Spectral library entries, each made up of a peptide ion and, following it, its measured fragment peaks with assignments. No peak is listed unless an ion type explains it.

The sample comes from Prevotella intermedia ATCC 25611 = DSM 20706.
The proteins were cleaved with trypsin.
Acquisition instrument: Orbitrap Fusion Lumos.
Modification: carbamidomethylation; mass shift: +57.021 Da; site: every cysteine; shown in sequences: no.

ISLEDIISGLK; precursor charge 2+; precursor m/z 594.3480
1074.604 : 100 (y(10)) / 987.572 : 80 (y(9)) / 86.096 : 69 (L/I immonium)
874.488 : 53 (y(8)) / 201.124 : 45 (b(2)) / 173.128 : 44 (a(2))
745.446 : 43 (y(7)) / 404.251 : 27 (y(4)) / 517.334 : 18 (y(5))
215.139 : 15 (LE-CO internal) / 147.113 : 14 (y(1)) / 296.197 : 14 (b(3)-H2O)
630.423 : 12 (y(6)) / 317.219 : 12 (y(3)) / 243.134 : 12 (LE internal)
129.102 : 11 (y(1)-H2O)
Reliability: 99%

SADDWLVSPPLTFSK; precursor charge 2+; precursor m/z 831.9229
789.451 : 100 (y(7)) / 876.483 : 76 (y(8)) / 975.552 : 42 (y(9))
1088.636 : 25 (y(10)) / 159.091 : 20 (W immonium) / 482.261 : 20 (y(4))
389.130 : 18 (b(4)) / 547.215 : 15 (a(5)) / 575.210 : 15 (b(5))
692.399 : 14 (y(6)) / 302.114 : 12 (DW internal) / 417.141 : 11 (DDW internal)
688.294 : 10 (b(6)) / 159.076 : 10 (b(2)) / 381.213 : 10 (y(3))
557.200 : 9 (b(5)-H2O) / 274.103 : 9 (b(3)) / 771.440 : 8 (y(7)-H2O)
131.081 : 8 (a(2)) / 272.175 : 7 (WL-CO internal) / 670.284 : 7 (b(6)-H2O)
660.298 : 7 (a(6)) / 300.171 : 7 (WL internal) / 643.345 : 7 (PPLTFS internal)
415.197 : 7 (DWL internal) / 234.145 : 6 (y(2)) / 308.197 : 6 (PPL internal)
858.471 : 5 (y(8)-H2O) / 530.224 : 5 (DDWL internal) / 769.353 : 4 (b(7)-H2O)
409.244 : 4 (PPLT internal) / 274.119 : 4 (DW-CO internal) / 957.543 : 4 (y(9)-H2O)
371.119 : 4 (b(4)-H2O) / 302.097 : 3 (ADD internal) / 147.113 : 3 (y(1))
787.362 : 3 (b(7)) / 185.092 : 3 (SP internal) / 395.227 : 3 (y(7)++)
282.144 : 2 (SPP internal) / 595.345 : 2 (y(5)) / 120.080 : 2 (F immonium)
Reliability: 99%

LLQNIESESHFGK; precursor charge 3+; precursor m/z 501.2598
199.180 : 100 (a(2)) / 920.411 : 67 (y(8)) / 791.368 : 65 (y(7))
629.793 : 58 (y(11)-NH3++) / 629.297 : 48 (y(11)-H2O++) / 351.203 : 28 (y(3))
575.294 : 27 (y(5)) / 227.176 : 24 (b(2)) / 200.139 : 23 (NI-CO internal)
1033.494 : 22 (y(9)) / 902.400 : 21 (y(8)-H2O) / 243.109 : 20 (QN internal)
1147.536 : 20 (y(10)) / 204.134 : 18 (y(2)) / 451.704 : 18 (y(8)-H2O++)
356.193 : 17 (LQN internal) / 242.150 : 15 (LQ internal) / 101.071 : 15 (Q immonium)
704.336 : 15 (y(6)) / 225.098 : 12 (SH internal) / 469.277 : 11 (b(4))
488.262 : 10 (y(4)) / 102.055 : 10 (E immonium) / 638.303 : 10 (y(11)++)
574.273 : 9 (y(10)++) / 228.134 : 9 (NI internal) / 396.188 : 9 (y(7)++)
773.358 : 7 (y(7)-H2O) / 460.710 : 7 (y(8)++) / 517.251 : 7 (y(9)++)
129.102 : 6 (y(1)-H2O) / 694.844 : 6 (y(12)++) / 686.328 : 6 (y(6)-H2O)
110.071 : 6 (H immonium) / 355.234 : 6 (b(3)) / 225.123 : 5 (IE-H2O internal)
147.113 : 5 (y(1)) / 243.134 : 5 (IE internal) / 582.362 : 5 (b(5))
441.282 : 4 (a(4)) / 441.173 : 4 (SESH internal) / 215.139 : 4 (IE-CO internal)
Reliability: 99%

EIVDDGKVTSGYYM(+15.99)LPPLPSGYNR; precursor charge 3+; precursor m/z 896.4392
1000.521 : 100 (y(9)) / 693.332 : 38 (y(6)) / 500.764 : 37 (y(9)++)
903.468 : 29 (y(8)) / 136.075 : 27 (Y immonium) / 215.139 : 20 (a(2))
243.134 : 12 (b(2)) / 983.496 : 9 (y(9)-NH3) / 1113.602 : 8 (y(10))
1264.605 : 8 (b(12)) / 308.197 : 6 (LPP internal) / 856.437 : 6 (b(8))
347.169 : 6 (y(6)++) / 183.149 : 5 (LP-CO internal) / 806.415 : 4 (y(7))
175.118 : 4 (y(1)) / 596.279 : 4 (y(5)) / 838.426 : 3 (b(8)-H2O)
1196.645 : 3 (y(11)-CH4SO) / 311.106 : 3 (YM(+15.99) internal) / 1101.544 : 3 (b(11))
1246.603 : 3 (b(12)-H2O) / 211.144 : 3 (LP internal) / 1247.586 : 3 (b(12)-NH3)
186.123 : 3 (GK internal) / 324.192 : 3 (b(3)-H2O) / 676.304 : 3 (y(6)-NH3)
195.113 : 3 (PP internal) / 1044.519 : 3 (b(10)) / 215.102 : 3 (VD internal)
1427.673 : 2 (b(13)) / 982.505 : 2 (y(9)-H2O) / 1083.523 : 2 (b(11)-H2O)
342.202 : 2 (b(3)) / 225.124 : 2 (b(2)-H2O) / 509.245 : 2 (y(4))
757.370 : 2 (b(7)) / 572.257 : 2 (b(5)) / 1409.655 : 2 (b(13)-H2O)
Reliability: 99%